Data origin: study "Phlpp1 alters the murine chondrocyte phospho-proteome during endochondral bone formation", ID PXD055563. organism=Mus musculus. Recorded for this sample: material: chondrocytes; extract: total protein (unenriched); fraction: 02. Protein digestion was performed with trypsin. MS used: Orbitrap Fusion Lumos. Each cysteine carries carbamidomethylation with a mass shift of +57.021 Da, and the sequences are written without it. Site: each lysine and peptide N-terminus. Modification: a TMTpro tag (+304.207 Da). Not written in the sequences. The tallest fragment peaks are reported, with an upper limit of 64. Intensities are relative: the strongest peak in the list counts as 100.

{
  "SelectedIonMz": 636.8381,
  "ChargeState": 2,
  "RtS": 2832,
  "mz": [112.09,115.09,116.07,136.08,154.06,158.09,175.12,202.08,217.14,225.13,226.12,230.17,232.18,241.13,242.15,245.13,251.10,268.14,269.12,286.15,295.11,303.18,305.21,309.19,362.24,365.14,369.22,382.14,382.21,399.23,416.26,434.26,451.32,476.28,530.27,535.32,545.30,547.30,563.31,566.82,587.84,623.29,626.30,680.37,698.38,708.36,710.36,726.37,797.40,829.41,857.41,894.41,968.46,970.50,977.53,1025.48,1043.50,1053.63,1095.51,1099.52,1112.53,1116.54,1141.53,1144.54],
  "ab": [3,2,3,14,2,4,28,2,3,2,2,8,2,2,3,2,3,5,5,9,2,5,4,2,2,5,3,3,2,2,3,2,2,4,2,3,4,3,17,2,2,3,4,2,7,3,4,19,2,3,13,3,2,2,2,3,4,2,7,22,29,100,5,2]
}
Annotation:
* 175.12 = y_1 +R
* 303.18 = y_2 +Q
* 416.26 = y_3 +I
* 547.30 = y_4 +M
* 710.36 = y_5 +Y
* 797.40 = y_6 +S
* 362.24 = b_1 +G
* 476.28 = b_2 +N
* 563.31 = b_3 +S
* 726.37 = b_4 +Y
* 857.41 = b_5 +M
* 970.50 = b_6 +I
* 158.09 = y_1-NH3
* 286.15 = y_2-NH3
* 399.23 = y_3-NH3
* 530.27 = y_4-NH3
* 894.41 = y_7-NH3
* 545.30 = b_3-H2O
* 708.36 = b_4-H2O
* 535.32 = a_3
* 698.38 = a_4
* 829.41 = a_5
* 365.14 = int(NSY)
* 382.14 = int(SYM)
* 112.09 = imm(R-NH3)
* 136.08 = imm(Y)
* 305.21 = cleaved tag
Likeliest peptide: GNSYMIQR - 99%
Chemical formula: C48[13C]7H90N14[15N]2O16S
Theoretical neutral mass: 1271.6617 Da
Precursor mass error: -0.0 ppm
Share of listed intensity explained: 41%
Cleavages seen: 7 of 7
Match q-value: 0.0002
Protein: Integrin alpha-3 (Itga3, Q62470)
Neutral mass: 1271.662 Da